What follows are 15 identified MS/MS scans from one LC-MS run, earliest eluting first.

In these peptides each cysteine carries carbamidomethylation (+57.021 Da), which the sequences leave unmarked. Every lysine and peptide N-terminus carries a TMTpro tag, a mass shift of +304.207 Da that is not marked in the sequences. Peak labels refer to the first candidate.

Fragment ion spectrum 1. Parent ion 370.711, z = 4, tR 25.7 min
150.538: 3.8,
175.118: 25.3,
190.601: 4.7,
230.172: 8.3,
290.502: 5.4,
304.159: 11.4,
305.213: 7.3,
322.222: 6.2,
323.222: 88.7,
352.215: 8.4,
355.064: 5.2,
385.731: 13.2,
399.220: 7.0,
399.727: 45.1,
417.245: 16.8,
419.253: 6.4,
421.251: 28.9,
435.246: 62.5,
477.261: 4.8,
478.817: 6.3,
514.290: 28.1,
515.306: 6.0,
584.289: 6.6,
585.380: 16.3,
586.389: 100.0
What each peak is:
y1 +R: 175.118
y2 +E: 304.159
y3 +L: 417.245
y4 +P: 514.290
b4++: 399.727
b5++ +A: 435.246
b5+++: 290.502
whole tag: 305.213
Call: HRAEAPPLER 99%
Mods: only the fixed ones
Residues the ladder does not order: H1-E4

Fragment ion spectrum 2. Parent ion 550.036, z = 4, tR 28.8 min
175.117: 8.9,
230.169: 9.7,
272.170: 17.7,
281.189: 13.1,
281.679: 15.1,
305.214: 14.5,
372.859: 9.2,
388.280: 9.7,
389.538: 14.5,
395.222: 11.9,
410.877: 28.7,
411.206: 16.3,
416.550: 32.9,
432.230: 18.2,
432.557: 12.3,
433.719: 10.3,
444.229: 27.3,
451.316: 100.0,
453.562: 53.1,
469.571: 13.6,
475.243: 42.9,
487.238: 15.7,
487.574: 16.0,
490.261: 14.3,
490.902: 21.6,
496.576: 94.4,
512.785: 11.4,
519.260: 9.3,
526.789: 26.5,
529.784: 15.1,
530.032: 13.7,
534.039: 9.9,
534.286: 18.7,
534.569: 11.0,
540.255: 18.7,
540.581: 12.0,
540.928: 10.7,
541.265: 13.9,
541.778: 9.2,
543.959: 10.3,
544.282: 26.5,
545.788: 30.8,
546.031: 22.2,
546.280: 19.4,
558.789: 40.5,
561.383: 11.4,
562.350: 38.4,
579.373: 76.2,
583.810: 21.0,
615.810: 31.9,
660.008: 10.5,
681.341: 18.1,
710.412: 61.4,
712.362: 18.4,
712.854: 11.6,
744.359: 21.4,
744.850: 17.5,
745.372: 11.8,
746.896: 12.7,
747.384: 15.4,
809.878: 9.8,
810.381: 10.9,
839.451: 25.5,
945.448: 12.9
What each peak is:
y1 +K: 451.316
y2 +Q: 579.373
y3 +M: 710.412
y4 +E: 839.451
b4++: 433.719
b5++ +L: 490.261
b6++ +H: 558.789
b6+++: 372.859
b7++ +N: 615.810
b7+++: 410.877
b8+++ +Q: 453.562
b9++ +E: 744.359
b9+++: 496.576
b10++ +M: 809.878
b10+++: 540.255
y2-NH3: 562.350
y2-NH3++: 281.679
whole tag: 305.214
b10++ isotope: 810.381
Call: RM[+15.9949]EELHNQEMQK 99%
Mods: oxidation on M2
Residues the ladder does not order: R1-E4

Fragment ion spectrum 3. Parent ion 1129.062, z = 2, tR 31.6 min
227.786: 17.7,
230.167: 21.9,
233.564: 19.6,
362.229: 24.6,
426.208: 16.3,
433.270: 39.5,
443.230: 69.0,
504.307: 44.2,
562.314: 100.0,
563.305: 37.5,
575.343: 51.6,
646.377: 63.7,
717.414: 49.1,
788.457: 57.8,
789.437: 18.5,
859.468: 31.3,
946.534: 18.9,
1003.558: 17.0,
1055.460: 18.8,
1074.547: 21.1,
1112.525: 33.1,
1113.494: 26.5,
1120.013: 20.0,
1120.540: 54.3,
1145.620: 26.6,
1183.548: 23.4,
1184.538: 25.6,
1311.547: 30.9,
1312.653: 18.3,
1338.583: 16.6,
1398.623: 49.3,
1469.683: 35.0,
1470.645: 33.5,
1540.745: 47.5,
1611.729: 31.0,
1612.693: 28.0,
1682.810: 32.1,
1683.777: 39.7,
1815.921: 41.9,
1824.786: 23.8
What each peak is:
y5: 443.230
y16: 1112.525
y17 +A: 1183.548
y20 +SGA: 1398.623
y21 +A: 1469.683
y22 +A: 1540.745
y23 +A: 1611.729
y24 +A: 1682.810
b1 +G: 362.229
b2 +A: 433.270
b3 +A: 504.307
b4 +A: 575.343
b5 +A: 646.377
b6 +A: 717.414
b7 +A: 788.457
b9 +AS: 946.534
b10 +G: 1003.558
b12 +AA: 1145.620
y5-NH3: 426.208
precursor-NH3++: 1120.540
Call: GAAAAAAASGAAGGGGGGAGAGAPGGGR 90%
Mods: only the fixed ones
Residues the ladder does not order: G13-A23, P24-R28

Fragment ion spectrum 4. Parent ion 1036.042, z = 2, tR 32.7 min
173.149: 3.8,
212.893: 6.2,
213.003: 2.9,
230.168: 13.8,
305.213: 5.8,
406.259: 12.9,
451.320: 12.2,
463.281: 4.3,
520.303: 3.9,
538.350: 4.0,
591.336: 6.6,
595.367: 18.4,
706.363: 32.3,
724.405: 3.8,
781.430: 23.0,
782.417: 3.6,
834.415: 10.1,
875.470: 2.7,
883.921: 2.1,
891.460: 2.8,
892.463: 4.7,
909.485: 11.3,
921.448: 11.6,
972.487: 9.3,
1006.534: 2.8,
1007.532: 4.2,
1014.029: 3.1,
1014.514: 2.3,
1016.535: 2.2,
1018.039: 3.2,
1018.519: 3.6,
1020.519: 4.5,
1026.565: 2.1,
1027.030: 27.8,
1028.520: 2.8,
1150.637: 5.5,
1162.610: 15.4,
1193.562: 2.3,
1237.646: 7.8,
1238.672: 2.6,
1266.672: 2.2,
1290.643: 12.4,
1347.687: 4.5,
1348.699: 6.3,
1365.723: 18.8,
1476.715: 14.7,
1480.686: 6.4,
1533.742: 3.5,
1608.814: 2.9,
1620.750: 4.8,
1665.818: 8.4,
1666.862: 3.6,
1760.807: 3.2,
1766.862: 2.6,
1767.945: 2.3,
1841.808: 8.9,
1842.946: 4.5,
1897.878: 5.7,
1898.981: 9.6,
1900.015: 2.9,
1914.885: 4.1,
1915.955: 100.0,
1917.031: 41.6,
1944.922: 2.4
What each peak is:
y1 +K: 451.320
y2 +S: 538.350
y3 +G: 595.367
y4 +E: 724.405
y5 +G: 781.430
y6 +Q: 909.485
y8 +LQ: 1150.637
y9 +S: 1237.646
y10 +Q: 1365.723
y13 +GAD: 1608.814
y14 +G: 1665.818
b1 +T: 406.259
b2 +G: 463.281
b3 +G: 520.303
b4 +A: 591.336
b5 +D: 706.363
b6 +Q: 834.415
b7 +S: 921.448
b9 +LQ: 1162.610
b10 +Q: 1290.643
b11 +G: 1347.687
b12 +E: 1476.715
b13 +G: 1533.742
b14 +S: 1620.750
y6-NH3: 892.463
y7-NH3: 1020.519
y10-NH3: 1348.699
b8-H2O: 1016.535
precursor-H2O++: 1027.030
whole tag: 305.213
Call: TGGADQSLQQGEGSK 99%
Mods: only the fixed ones
Residues the ladder does not order: L8-Q9

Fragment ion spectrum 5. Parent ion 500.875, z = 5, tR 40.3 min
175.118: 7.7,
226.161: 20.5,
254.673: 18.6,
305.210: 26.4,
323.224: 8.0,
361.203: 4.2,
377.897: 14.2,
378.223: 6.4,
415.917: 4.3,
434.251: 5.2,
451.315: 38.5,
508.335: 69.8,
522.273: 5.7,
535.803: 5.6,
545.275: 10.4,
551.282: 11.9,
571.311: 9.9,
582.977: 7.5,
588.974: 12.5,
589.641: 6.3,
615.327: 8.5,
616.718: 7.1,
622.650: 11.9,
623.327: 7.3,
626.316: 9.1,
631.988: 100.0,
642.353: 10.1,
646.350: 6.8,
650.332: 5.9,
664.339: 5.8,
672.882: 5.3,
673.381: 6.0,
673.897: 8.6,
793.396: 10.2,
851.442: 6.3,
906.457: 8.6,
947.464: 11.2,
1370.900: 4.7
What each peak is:
y1 +K: 451.315
y1++: 226.161
y2 +G: 508.335
y2++: 254.673
b1 +E: 434.251
b3 +TE: 664.339
b4 +E: 793.396
b5 +L: 906.457
b6++ +H: 522.273
b11+++: 551.282
b12+++ +L: 588.974
b13++ +E: 947.464
b13+++: 631.988
whole tag: 305.210
Call: ETEELHHDRVTLEVGK 99%
Mods: only the fixed ones
Residues the ladder does not order: T2-E3, H7-T11

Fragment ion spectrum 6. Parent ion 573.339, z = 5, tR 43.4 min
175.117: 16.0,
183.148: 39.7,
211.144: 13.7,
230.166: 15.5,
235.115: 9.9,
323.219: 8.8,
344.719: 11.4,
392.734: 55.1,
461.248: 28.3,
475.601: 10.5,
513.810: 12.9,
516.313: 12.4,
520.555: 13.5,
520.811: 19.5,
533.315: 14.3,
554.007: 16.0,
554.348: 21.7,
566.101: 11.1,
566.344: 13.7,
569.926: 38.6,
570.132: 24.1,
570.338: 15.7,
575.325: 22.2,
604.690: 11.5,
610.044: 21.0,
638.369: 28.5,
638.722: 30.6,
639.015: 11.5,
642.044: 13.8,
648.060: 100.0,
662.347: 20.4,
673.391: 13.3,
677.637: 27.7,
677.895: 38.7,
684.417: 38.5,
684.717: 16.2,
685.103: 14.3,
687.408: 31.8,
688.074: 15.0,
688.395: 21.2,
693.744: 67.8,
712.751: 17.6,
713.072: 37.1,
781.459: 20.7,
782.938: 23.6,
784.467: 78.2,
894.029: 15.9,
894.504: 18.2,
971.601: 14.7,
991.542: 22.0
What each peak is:
y1 +R: 175.117
y4 +TGQ: 461.248
y6 +LL: 687.408
y7 +P: 784.467
y7++: 392.734
b3++ +QVR: 344.719
b8+++: 516.313
b9+++ +L: 554.007
b11+++ +PA: 610.044
b12++ +N: 971.601
b12+++: 648.060
b13+++ +H: 693.744
precursor-NH3^5: 569.926
precursor-NH3^5 isotope: 570.132
Call: QVRPVTEKLPANHPLLTGQR 90%
Mods: only the fixed ones
Residues the ladder does not order: Q1-R3, P4-K8, P10-A11, T17-Q19

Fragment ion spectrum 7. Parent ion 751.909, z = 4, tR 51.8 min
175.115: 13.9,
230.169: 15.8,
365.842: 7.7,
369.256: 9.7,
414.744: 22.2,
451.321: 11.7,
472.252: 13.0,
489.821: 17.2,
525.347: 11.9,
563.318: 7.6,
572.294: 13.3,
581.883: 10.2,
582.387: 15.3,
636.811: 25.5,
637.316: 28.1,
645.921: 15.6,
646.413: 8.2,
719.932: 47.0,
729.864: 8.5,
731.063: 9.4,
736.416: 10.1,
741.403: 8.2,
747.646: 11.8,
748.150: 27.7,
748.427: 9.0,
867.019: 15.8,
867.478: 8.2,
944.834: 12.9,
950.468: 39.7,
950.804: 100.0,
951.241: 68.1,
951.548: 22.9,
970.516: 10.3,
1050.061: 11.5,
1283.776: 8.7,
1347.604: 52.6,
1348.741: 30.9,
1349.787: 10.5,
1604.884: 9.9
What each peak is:
y1 +R: 175.115
y7++: 414.744
y8++ +D: 472.252
y10++ +AE: 572.294
y11++ +E: 636.811
y13++ +AD: 729.864
b1++ +K: 369.256
b3++ +IQ: 489.821
b4++ +A: 525.347
b5++ +L: 581.883
b6++ +Q: 645.921
b10++: 867.019
precursor-NH3++++: 747.646
y11++ isotope: 637.316
Call: KIQALQQQADEAEDRAQGLQR 90%
Mods: only the fixed ones
Residues the ladder does not order: I2-Q3, A9-D10, A12-E13, R15-Q20

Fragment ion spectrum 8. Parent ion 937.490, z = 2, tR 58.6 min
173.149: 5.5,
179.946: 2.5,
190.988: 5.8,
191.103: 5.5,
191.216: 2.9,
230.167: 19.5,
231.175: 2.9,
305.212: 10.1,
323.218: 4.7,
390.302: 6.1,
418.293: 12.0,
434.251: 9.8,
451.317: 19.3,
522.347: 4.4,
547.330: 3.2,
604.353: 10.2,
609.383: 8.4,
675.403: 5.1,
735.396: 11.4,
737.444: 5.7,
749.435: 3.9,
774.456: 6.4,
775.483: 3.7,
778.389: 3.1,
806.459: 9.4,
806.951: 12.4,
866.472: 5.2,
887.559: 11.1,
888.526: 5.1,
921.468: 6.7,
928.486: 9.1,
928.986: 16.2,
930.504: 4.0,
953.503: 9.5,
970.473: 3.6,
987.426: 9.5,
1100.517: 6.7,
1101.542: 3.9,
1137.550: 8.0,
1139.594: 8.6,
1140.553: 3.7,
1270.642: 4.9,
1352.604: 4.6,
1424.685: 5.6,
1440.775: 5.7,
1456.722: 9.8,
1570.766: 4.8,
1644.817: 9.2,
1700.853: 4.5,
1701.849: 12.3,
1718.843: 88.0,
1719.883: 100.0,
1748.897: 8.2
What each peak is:
y1 +K: 451.317
y2 +A: 522.347
y3 +S: 609.383
y4 +Q: 737.444
y5 +E: 866.472
y6 +S: 953.503
y7 +W: 1139.594
y8 +M: 1270.642
y10 +GE: 1456.722
b1 +L: 418.293
b3 +GE: 604.353
b4 +M: 735.396
b5 +W: 921.468
b7 +SE: 1137.550
a1: 390.302
precursor-H2O++: 928.486
precursor-NH3++: 928.986
whole tag: 305.212
Call: LGEMWSEQSAK 99%
Mods: only the fixed ones
Residues the ladder does not order: G2-E3

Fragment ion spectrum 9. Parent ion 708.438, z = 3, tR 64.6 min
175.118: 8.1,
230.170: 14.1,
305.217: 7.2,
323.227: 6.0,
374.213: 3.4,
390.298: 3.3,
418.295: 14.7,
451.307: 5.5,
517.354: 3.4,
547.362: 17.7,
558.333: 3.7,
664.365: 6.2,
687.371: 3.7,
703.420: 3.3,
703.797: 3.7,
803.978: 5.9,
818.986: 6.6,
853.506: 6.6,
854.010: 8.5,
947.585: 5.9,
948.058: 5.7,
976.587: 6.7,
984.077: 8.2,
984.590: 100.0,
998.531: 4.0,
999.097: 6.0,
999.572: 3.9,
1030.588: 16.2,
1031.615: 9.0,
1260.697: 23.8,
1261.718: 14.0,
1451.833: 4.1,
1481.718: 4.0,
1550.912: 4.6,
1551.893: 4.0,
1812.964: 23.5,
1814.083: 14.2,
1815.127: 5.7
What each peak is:
y1 +R: 175.118
y3 +AQ: 374.213
y5 +AL: 558.333
y9: 1030.588
y12++ +GSK: 803.978
y13++ +V: 853.506
b1 +I: 418.295
b5++: 547.362
a1: 390.298
y13++ isotope: 854.010
Call: IVGSKPLYVALAQR 90%
Mods: only the fixed ones
Residues the ladder does not order: G3-K5, P6-V9, A10-L11, A12-Q13

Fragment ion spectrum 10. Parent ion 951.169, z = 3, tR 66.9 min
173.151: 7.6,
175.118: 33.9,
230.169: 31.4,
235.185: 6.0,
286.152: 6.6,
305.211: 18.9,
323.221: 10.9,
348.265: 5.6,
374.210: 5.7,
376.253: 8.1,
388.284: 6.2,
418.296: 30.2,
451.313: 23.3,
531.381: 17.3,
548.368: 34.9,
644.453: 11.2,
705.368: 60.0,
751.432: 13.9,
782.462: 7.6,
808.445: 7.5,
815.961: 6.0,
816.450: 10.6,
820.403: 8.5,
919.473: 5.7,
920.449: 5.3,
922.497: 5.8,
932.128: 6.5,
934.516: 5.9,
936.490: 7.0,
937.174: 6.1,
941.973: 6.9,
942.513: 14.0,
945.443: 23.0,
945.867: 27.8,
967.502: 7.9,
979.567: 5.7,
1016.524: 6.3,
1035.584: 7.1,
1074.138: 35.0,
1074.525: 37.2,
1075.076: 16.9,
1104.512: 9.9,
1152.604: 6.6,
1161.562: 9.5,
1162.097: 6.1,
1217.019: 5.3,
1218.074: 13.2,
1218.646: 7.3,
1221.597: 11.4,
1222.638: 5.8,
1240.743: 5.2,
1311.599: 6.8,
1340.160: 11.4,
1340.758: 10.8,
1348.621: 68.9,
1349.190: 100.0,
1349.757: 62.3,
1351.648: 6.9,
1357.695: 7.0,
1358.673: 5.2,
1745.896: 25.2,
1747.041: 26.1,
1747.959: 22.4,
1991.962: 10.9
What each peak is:
y1 +R: 175.118
y3 +AQ: 374.210
y6 +MSL: 705.368
y7 +D: 820.403
y8 +V: 919.473
y11 +STN: 1221.597
y20++: 1104.512
b1 +L: 418.296
b2 +L: 531.381
b11++: 751.432
b12++ +E: 815.961
y2-NH3: 286.152
whole tag: 305.211
Call: LLISLSQGNRDESTNVDMSLAQR 90%
Mods: only the fixed ones
Residues the ladder does not order: S4-D11, S13-N15, M18-L20, A21-Q22

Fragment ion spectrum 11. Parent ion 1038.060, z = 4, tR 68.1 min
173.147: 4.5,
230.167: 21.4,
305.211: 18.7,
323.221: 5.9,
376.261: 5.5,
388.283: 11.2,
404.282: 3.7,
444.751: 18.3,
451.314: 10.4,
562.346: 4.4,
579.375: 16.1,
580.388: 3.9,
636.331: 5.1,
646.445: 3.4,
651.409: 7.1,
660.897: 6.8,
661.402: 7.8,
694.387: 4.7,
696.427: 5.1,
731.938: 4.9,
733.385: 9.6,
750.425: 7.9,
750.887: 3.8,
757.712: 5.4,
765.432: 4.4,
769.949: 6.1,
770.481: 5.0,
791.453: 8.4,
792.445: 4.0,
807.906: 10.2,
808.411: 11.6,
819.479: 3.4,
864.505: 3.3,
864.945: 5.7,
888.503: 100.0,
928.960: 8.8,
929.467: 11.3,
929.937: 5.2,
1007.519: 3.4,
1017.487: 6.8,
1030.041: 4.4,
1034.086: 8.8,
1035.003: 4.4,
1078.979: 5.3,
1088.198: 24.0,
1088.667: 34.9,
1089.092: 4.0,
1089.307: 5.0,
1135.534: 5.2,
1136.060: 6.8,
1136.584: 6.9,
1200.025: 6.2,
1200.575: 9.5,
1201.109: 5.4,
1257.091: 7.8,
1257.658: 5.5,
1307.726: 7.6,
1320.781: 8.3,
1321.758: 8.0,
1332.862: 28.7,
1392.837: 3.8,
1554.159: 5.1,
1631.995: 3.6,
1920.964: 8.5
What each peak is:
y1 +K: 451.314
y2 +Q: 579.375
y3 +D: 694.387
y4 +P: 791.453
y5 +P: 888.503
y5++: 444.751
y6 +K: 1320.781
y6++: 660.897
y7++ +A: 696.427
y8++ +F: 769.949
y9++ +V: 819.479
b3 +AME: 636.331
b9++: 807.906
b11++ +LE: 928.960
y2-NH3: 562.346
int FAK: 651.409
whole tag: 305.211
y6++ isotope: 661.402
b9++ isotope: 808.411
b11++ isotope: 929.467
Call: AMEEMNGKDLEGENIEIVFAKPPDQK 90%
Mods: only the fixed ones
Residues the ladder does not order: A1-E3, E4-D9, L10-E11, G12-I17

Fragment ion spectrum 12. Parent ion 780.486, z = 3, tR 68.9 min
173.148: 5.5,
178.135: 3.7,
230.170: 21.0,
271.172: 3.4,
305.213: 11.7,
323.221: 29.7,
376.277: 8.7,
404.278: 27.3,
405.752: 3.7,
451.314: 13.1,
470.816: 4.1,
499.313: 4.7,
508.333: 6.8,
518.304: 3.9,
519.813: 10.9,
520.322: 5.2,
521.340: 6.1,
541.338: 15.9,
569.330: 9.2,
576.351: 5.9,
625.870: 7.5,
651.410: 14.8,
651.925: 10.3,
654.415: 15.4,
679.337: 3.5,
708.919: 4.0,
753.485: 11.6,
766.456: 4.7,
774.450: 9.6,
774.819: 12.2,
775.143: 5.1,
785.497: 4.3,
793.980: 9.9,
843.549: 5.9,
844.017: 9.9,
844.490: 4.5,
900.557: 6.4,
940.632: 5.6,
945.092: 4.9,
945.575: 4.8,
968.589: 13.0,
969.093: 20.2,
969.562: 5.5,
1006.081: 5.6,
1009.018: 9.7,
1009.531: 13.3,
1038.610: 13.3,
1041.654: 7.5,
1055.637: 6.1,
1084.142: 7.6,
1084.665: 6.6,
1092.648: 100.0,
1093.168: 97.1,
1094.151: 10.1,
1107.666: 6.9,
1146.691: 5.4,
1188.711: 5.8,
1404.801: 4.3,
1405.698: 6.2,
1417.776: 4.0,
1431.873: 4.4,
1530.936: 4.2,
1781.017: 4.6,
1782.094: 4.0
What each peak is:
y1 +K: 451.314
y3 +GK: 940.632
y3++: 470.816
y4++ +T: 521.340
y6++ +IF: 651.410
y7++ +D: 708.919
y9++ +GI: 793.980
y12++ +HLV: 968.589
b1 +V: 404.278
b2 +H: 541.338
b2++: 271.172
b3 +L: 654.415
b4 +V: 753.485
b5++ +G: 405.752
b7 +ID: 1038.610
b7++: 519.813
b8++ +I: 576.351
y11-NH3: 1782.094
a1: 376.277
precursor-NH3+++: 774.819
whole tag: 305.213
y12++ isotope: 969.093
Call: VHLVGIDIFTGKK 99%
Mods: only the fixed ones
Residues the ladder does not order: G11-K12

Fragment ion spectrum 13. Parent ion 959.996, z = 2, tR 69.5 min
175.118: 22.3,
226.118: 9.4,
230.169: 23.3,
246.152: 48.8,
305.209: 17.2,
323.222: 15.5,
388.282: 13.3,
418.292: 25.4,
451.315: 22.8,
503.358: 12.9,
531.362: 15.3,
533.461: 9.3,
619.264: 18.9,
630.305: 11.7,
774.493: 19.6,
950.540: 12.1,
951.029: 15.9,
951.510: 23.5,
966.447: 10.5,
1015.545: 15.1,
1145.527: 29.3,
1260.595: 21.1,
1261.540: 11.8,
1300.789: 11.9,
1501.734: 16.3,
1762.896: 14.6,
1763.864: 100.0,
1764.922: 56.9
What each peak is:
y1 +R: 175.118
y2 +A: 246.152
y5 +EED: 619.264
y10: 1145.527
y11 +D: 1260.595
y13 +LQ: 1501.734
b1 +L: 418.292
precursor-NH3++: 951.510
Call: LLQDLQLGDEEDAR 90%
Mods: only the fixed ones
Residues the ladder does not order: L2-Q3, L5-D9, E10-D12

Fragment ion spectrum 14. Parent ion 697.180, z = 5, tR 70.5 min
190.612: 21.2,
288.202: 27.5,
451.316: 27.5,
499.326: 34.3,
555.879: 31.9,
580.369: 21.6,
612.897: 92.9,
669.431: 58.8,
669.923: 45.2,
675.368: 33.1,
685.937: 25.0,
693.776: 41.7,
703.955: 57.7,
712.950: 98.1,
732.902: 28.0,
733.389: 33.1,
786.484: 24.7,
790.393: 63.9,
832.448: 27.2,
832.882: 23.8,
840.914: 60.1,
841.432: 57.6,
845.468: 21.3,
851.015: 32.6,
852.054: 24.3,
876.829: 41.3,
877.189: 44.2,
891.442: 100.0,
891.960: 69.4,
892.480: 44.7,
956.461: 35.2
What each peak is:
y1 +K: 451.316
y2 +E: 580.369
y8++: 675.368
y10++ +DD: 790.393
y11++ +T: 840.914
y12++ +T: 891.442
b3++ +KLF: 499.326
b4++ +I: 555.879
b6++ +GG: 612.897
b7++ +L: 669.431
b8++ +S: 712.950
b9++ +F: 786.484
b10++ +E: 851.015
b8-H2O++: 703.955
precursor-NH3^5: 693.776
Call: KLFIGGLSFETTDDSLREHFEK 99%
Mods: only the fixed ones
Residues the ladder does not order: K1-F3, S15-F20

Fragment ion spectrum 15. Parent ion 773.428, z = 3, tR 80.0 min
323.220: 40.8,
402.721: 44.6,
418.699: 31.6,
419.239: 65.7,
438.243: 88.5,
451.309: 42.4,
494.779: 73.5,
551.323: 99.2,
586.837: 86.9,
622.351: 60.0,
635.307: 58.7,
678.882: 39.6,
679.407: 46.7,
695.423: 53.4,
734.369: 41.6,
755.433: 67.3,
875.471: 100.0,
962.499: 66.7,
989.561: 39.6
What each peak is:
y3 +PFR: 419.239
y5 +SE: 635.307
y6 +V: 734.369
y8 +EV: 962.499
b6: 875.471
Call: GEAIEAILAALEVVSEPFR 90%
Mods: only the fixed ones
Residues the ladder does not order: G1-A6, I7-L11, E12-V13, S15-E16, P17-R19

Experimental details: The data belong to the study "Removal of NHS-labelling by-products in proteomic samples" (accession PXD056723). The study's record names Homo sapiens and Bos taurus. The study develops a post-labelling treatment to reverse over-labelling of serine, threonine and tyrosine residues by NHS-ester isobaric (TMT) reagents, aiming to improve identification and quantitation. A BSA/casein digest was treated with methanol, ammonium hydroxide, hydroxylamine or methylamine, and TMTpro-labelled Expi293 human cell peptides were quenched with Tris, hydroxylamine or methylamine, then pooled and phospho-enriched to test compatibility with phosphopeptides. Sample conditions: strain: Expi293; material: cell line tryptic peptides; treatment: Tris quench. The protein sample was treated with trypsin for digestion. Spectra were recorded on Orbitrap Ascend using HCD fragmentation.